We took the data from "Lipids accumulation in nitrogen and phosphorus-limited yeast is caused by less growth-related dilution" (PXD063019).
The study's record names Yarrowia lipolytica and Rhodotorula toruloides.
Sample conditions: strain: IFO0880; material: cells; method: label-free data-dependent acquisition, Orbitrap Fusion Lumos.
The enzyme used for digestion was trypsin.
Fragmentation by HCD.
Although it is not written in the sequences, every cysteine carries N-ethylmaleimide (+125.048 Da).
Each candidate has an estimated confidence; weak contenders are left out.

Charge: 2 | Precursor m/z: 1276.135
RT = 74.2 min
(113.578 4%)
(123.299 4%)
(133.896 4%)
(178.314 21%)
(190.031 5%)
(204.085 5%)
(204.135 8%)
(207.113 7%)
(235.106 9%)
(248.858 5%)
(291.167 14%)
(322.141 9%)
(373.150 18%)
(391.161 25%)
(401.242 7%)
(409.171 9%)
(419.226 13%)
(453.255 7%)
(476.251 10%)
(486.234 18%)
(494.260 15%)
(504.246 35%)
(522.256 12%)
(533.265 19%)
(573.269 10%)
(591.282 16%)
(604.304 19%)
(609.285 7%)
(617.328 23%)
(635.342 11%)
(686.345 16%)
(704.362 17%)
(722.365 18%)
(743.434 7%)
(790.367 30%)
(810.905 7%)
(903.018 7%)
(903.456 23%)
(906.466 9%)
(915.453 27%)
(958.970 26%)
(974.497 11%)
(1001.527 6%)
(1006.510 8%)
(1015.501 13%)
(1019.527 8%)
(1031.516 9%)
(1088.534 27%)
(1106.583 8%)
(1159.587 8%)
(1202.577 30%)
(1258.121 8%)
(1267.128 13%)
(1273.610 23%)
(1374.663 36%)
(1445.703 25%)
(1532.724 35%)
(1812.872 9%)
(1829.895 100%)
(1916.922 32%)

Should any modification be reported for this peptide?
Nope.

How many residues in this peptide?
28 residues in total.

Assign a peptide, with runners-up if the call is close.
SFSSILSPSLSATANGGALGEANGASGK
Assignment confidence: confident, 99%

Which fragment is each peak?
1829.895 y(21), 1374.663 y(16), 1532.724 y(18), 504.246 b(5)-H2O, 1916.922 y(22), 790.367 y(9), 1202.577 y(14), 915.453 y(21)²⁺, 1088.534 y(13), 958.970 y(22)²⁺, 391.161 b(4)-H2O, 1445.703 y(17), 1273.610 y(15), 903.456 y(10), 617.328 b(6)-H2O, 604.304 y(7), 533.265 y(6), 722.365 b(7), 704.362 b(7)-H2O, 494.260 a(5), 291.167 y(3), 1267.128 p-H2O²⁺, 419.226 y(5), 1015.501 y(23)²⁺, 522.256 b(5), 635.342 b(6), 974.497 y(11), 409.171 b(4), 1812.872 y(21)-NH3, 235.106 b(2), 906.466 b(9), 322.141 b(3), 1031.516 y(12), 1159.587 b(12)-H2O, 1106.583 b(11), 204.135 y(2), 1019.527 b(10), 1006.510 y(23)-H2O²⁺, 207.113 a(2), 401.242 int(SSIL), 1001.527 b(10)-H2O

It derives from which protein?
BY PROTMAP: gi|472585966|gb|EMS23508.1| GYF domain containing protein [Rhodosporidium toruloides NP11] gi|647395636|emb|CDR37217.1| RHTO0S02e12134g1_1 [Rhodosporidium toruloides] (FGENESH: predicted gene_5.163, A0A0K3CDT5, Rhodotorula toruloides), residues 90 to 117.

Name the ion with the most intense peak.
The identity of the m/z 1829.895 peak is y(21): the last 21 residues (PSLSATANGGALGEANGASGK), charge 1+.